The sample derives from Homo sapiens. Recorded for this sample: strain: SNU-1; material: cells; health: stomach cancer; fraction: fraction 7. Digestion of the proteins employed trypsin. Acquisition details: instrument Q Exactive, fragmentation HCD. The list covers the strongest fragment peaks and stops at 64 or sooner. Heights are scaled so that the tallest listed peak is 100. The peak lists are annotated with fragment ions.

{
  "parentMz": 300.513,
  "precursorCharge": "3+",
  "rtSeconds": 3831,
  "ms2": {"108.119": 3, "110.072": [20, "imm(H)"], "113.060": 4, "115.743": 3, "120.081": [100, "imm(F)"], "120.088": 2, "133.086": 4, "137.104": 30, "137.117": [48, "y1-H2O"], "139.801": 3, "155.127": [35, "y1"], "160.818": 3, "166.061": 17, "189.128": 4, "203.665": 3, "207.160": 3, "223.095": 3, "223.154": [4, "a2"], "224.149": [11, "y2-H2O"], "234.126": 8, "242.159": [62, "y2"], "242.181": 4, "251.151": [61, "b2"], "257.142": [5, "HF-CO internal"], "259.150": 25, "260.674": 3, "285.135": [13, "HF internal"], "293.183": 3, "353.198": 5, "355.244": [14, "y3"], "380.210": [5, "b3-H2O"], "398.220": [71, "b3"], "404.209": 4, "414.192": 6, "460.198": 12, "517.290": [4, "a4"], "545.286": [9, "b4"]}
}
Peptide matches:
  IHFFLSK(+8.01) - very high, 99%
Mods: a heavy SILAC label on K7 | Elemental formula: C39[13C]6H66N8[15N]2O9 | Explained intensity: 75% | Bond coverage: 5 of 6 | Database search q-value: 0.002 | Organism: Homo sapiens | Neutral mass: 898.517 Da | Residues the ladder does not order: I1-H2